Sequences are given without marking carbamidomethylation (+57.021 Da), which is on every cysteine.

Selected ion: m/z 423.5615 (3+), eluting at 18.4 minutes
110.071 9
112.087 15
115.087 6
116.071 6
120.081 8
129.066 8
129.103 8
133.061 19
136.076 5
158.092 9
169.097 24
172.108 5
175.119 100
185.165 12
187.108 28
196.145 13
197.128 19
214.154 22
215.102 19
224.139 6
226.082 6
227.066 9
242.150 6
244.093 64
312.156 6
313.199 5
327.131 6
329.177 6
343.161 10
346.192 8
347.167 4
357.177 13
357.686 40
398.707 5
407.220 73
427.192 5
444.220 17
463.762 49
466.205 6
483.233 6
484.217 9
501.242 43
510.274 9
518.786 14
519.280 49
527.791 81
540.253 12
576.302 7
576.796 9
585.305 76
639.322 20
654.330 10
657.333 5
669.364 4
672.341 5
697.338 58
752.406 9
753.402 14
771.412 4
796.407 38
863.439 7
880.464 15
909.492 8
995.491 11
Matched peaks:
y1 175.119
y3 347.167
y4 444.220
y5 501.242
y6 2+ 329.177
y7 2+ 357.686
y8 2+ 407.220
y9 2+ 463.762
y10 2+ 527.791
y11 2+ 585.305
b2 215.102
b3 343.161
y1-NH3 158.092
y4-NH3 427.192
y5-H2O 483.233
y5-NH3 484.217
y7-NH3 697.338
y8-NH3 796.407
y8-NH3 2+ 398.707
y9-NH3 909.492
y10-H2O 2+ 518.786
y10-NH3 2+ 519.280
y11-H2O 2+ 576.302
y11-NH3 2+ 576.796
a2 187.108
QI-CO internal 214.154
QI internal 242.150
DQ internal 244.093
VGR internal 313.199
GPGD internal 327.131
DQI internal 357.177
immonium R-NH3 112.087
First choice: VDQIVGRGPGDR, probability 99%
Mods: none | Formula: C52H89N19O18 | Precursor error: -0.5 ppm | Cleavages seen: 10 of 11 | Precursor neutral mass: 1267.663 Da | Order taken from the database: G10-D11

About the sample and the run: Sample conditions: run type: standard. Tandem mass spectra were obtained by HCD. Material: synthetic peptides.